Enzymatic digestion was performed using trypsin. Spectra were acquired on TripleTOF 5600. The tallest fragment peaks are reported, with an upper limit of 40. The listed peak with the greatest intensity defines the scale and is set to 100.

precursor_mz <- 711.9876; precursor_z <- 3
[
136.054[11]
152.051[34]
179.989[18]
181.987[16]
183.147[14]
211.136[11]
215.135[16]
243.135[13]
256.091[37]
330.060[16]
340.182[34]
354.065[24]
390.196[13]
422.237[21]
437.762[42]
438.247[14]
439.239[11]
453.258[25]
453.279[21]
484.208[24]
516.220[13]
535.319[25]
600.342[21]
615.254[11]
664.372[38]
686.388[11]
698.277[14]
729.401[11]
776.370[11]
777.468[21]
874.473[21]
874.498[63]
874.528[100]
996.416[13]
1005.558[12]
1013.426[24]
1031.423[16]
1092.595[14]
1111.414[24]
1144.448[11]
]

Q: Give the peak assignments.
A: 422.237: y3 +FQK; 535.319: y4 +L; 664.372: y5 +E; 874.498: y7 +PI; 437.762: y7^2+; 1005.558: y8 +M; 1092.595: y9 +S; 354.065: b3 +S[+79.9663]GE; 256.091: b3-H3PO4; 484.208: b5-H3PO4; 615.254: b6-H3PO4; 1031.423: b10-H3PO4; 600.342: PIELF internal

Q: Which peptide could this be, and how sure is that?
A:
- S[+79.9663]GEIDMTNNSMPIELFQK	98%

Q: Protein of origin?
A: Periplasmic oligopeptide-binding protein OppA (oppA, P23843), residues 264 to 281.

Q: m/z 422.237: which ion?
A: What appears at m/z 422.237 is y3, namely the last 3 residues (FQK), charge 1+.